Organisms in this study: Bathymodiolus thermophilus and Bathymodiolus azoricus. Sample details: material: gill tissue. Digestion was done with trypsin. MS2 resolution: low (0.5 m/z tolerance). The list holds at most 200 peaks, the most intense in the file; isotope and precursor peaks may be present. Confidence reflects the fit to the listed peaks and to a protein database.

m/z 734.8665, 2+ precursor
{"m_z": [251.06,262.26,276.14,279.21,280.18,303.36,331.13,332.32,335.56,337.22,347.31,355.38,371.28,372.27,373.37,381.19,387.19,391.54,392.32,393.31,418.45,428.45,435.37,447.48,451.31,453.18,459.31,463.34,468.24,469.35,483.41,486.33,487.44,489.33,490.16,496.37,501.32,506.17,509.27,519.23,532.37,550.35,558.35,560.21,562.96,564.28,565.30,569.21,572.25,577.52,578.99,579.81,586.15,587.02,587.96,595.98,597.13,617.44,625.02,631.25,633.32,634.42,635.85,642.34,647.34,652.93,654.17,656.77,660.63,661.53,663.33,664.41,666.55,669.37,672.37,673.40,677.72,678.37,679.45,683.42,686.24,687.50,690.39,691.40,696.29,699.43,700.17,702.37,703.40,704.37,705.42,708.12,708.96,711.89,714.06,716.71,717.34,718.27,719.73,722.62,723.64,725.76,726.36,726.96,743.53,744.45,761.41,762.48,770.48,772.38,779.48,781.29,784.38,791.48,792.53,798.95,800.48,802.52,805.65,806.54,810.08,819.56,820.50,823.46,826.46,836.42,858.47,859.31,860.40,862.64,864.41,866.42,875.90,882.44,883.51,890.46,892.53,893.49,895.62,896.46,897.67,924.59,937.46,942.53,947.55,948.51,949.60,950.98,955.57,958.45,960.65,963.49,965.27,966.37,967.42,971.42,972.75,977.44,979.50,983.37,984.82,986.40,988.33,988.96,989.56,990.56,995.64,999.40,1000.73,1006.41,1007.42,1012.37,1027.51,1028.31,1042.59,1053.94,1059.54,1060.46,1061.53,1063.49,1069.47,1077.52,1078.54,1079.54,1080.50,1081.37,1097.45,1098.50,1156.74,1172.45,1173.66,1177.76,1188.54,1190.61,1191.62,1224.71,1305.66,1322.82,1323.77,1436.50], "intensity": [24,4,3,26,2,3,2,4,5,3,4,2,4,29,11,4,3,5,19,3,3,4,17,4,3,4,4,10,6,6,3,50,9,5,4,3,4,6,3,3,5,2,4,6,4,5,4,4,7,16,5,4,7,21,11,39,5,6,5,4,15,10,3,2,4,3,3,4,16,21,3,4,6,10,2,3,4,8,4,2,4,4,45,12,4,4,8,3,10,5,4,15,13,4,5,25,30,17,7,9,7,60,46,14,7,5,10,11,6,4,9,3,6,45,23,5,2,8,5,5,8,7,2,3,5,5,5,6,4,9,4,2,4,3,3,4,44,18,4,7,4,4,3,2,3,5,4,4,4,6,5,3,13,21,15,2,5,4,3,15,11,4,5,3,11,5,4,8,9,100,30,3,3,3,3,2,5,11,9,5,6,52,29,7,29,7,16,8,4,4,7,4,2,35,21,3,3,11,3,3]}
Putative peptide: FMLANTTGFNPQK
Confidence: very strong, 99%
PTMs: none
Precursor mass error: +0.3 ppm
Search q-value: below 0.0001
Residues whose order the peaks leave open: P11-Q12
Peak labels: 372.27 y3; 486.33 y4; 633.32 y5; 690.39 y6; 791.48 y7; 892.53 y8; 1006.41 y9; 1077.52 y10; 1190.61 y11; 595.98 y11^2; 661.53 y12^2; 279.21 b2; 392.32 b3; 463.34 b4; 678.37 b6; 779.48 b7; 836.42 b8; 983.37 b9; 1097.45 b10; 1322.82 b12; 673.40 y6-NH3; 989.56 y9-NH3; 1059.54 y10-H2O; 1173.66 y11-NH3; 761.41 b7-H2O; 762.48 b7-NH3; 1080.50 b10-NH3; 1305.66 b12-NH3; 435.37 a4; 725.76 prec-H2O^2; 393.31 b3+i; 487.44 y4+i; 679.45 b6+i; 691.40 y6+i; 792.53 y7+i; 893.49 y8+i; 990.56 y9-NH3+i; 1007.42 y9+i; 1078.54 y10+i; 1081.37 b10-NH3+i; 1098.50 b10+i; 1191.62 y11+i; 1323.77 b12+i